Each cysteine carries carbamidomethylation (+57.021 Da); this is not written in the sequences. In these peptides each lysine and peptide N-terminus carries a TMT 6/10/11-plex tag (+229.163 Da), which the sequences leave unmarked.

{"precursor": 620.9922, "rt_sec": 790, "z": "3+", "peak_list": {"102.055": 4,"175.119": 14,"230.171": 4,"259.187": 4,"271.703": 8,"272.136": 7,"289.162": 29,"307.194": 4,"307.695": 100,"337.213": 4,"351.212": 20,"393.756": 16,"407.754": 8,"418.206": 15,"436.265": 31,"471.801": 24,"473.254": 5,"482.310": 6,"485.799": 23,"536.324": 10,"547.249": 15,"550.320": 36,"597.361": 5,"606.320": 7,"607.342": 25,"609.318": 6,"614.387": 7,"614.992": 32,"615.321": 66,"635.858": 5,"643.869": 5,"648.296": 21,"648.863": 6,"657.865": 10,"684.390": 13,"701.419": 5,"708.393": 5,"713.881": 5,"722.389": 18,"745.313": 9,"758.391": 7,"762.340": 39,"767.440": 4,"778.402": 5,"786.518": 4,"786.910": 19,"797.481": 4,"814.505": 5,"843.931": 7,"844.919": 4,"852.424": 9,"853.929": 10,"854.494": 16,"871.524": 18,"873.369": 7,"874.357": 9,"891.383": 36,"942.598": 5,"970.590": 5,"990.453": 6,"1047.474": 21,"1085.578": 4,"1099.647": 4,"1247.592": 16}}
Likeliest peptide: RLDSIGVENTEENR
P(correct): 99%
Could also be: -
Modified residues: only the fixed ones | Theoretical neutral mass: 1859.9540 Da | Share of listed intensity explained: 83% | Backbone bonds with an ion: 11 of 13 | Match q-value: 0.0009 | Taxon: Chlamydomonas reinhardtii | Order taken from the database: R1-D3
Assignments: [(175.12, "y1"), (289.16, "y2"), (418.21, "y3"), (547.25, "y4"), (648.30, "y5"), (762.34, "y6"), (891.38, "y7"), (990.45, "y8"), (1047.47, "y9"), (1247.59, "y11"), (614.39, "b3"), (307.70, "b3++"), (701.42, "b4"), (351.21, "b4++"), (814.51, "b5"), (407.75, "b5++"), (871.52, "b6"), (436.27, "b6++"), (970.59, "b7"), (485.80, "b7++"), (550.32, "b8++"), (607.34, "b9++"), (657.87, "b10++"), (722.39, "b11++"), (786.91, "b12++"), (843.93, "b13++"), (272.14, "y2-NH3"), (745.31, "y6-NH3"), (873.37, "y7-H2O"), (874.36, "y7-NH3"), (597.36, "b3-NH3"), (684.39, "b4-NH3"), (797.48, "b5-NH3"), (854.49, "b6-NH3"), (648.86, "b10-H2O++"), (713.88, "b11-NH3++"), (778.40, "b12-NH3++"), (942.60, "a7"), (614.99, "prec-H2O+++"), (615.32, "prec-NH3+++"), (102.06, "E immonium"), (230.17, "cleaved tag")]

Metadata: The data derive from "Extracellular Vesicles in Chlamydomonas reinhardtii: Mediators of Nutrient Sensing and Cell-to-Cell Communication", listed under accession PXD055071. Sample: Chlamydomonas reinhardtii. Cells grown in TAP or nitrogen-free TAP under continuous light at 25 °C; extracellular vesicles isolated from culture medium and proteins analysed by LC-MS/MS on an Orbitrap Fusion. Proteolysis was carried out with trypsin. Setup: Orbitrap Fusion, HCD.